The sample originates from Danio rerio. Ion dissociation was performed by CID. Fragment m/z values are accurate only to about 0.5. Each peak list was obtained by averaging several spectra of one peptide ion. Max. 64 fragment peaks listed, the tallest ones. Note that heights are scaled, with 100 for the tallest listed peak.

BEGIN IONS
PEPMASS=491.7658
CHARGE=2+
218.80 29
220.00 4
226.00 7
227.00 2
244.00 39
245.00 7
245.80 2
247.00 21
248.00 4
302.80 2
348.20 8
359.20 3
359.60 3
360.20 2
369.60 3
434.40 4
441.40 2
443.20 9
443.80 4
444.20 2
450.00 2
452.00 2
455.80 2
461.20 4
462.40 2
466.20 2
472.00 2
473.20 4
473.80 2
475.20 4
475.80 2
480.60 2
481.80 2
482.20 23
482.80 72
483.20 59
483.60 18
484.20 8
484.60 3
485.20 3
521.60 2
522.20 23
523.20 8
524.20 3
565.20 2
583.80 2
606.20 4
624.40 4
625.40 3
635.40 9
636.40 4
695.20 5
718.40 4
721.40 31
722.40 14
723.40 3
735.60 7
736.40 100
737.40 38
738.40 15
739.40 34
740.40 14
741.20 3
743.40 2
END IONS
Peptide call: FVTLYDPK (99%)
PTMs: none
Formula: C48H71N9O13
Assignments:
- y6, 736.40
- parent-H2O²⁺, 482.80
- y2, 244.00
- y6 13C, 737.40
- b6, 739.40
- b6-H2O, 721.40
- y4, 522.20
- b2, 247.00
- b6 13C, 740.40
- b6-H2O 13C, 722.40
- y5, 635.40
- b4-H2O, 443.20
- b3, 348.20
- y4 13C, 523.20
- y5 13C, 636.40
- b5, 624.40
- b4, 461.20
- y6-H2O, 718.40
- y3, 359.20